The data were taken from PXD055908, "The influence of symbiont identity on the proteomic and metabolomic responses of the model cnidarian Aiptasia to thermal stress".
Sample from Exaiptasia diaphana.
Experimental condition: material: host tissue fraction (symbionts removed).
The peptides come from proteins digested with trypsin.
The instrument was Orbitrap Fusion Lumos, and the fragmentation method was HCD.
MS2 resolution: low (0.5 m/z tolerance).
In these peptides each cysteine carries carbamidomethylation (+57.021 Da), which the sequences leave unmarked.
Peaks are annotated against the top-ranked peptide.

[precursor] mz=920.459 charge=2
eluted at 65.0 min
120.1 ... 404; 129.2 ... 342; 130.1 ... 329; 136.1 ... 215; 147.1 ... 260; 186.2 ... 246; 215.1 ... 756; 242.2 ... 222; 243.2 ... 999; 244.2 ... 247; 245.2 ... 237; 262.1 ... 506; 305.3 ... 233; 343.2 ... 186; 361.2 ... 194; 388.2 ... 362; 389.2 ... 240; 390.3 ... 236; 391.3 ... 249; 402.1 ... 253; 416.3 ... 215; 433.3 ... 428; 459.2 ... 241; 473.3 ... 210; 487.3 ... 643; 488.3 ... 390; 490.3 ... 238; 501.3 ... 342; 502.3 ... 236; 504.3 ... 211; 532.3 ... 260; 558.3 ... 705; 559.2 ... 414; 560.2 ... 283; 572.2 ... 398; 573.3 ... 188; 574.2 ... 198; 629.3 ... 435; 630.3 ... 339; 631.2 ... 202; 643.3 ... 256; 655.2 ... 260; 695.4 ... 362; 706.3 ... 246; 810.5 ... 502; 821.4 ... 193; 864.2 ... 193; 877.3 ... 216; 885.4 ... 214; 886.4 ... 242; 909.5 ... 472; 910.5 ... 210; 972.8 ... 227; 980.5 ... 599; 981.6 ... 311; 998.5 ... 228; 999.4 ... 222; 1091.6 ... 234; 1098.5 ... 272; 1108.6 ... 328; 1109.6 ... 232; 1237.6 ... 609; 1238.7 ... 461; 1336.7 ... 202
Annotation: F immonium 120.1 | y1-H2O 129.2 | Y immonium 136.1 | y1 147.1 | a2 215.1 | b2 243.2 | y3 305.3 | b3 390.3 | y4-NH3 416.3 | y4 433.3 | b4-NH3 487.3 | b4 504.3 | y5 532.3 | y6 695.4 | y7 810.5 | y15(2+) 864.2 | y8 909.5 | y8 isotope 910.5 | y9 980.5 | y9 isotope 981.6 | y10-NH3 1091.6 | y10 1108.6 | y10 isotope 1109.6 | y11 1237.6 | y11 isotope 1238.7 | y12 1336.7
Suggested sequence: IEFNVEQAVDYVQSAK - 99%
Elemental formula: C82H126N20O28
Bonds covered: 14 of 15
Species: Exaiptasia diaphana
Residues the ladder does not order: S14-A15